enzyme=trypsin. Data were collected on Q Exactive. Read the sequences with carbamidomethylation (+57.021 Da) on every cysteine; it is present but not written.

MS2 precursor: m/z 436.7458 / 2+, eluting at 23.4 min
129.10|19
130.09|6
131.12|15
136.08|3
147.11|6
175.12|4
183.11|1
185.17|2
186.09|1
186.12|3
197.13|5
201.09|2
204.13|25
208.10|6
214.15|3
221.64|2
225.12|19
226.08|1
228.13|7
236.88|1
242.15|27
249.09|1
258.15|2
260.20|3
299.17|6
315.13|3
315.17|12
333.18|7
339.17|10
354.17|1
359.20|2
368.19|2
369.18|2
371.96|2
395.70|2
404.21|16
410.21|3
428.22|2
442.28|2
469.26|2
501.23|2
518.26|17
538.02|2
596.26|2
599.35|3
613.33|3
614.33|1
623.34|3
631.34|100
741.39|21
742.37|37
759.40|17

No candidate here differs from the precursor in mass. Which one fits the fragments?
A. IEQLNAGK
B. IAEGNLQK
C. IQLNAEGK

C, sequence IQLNAEGK. Looking at matched b and y ions, we get 3 for A, 2 for B and 8 for C.

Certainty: almost certain, 99%
Peak labels:
631.34  y6
742.37  y7-NH3
242.15  b2
204.13  y2
741.39  y7-H2O
225.12  b2-NH3
129.10  y1-H2O
759.40  y7
518.26  y5
404.21  y4
315.17  y3-H2O
228.13  internal-LN
333.18  y3
147.11  y1
130.09  y1-NH3
299.17  internal-LNA
613.33  y6-H2O
315.13  internal-NAE
186.12  y2-H2O
214.15  a2
501.23  y5-NH3
201.09  internal-AE
186.09  internal-NA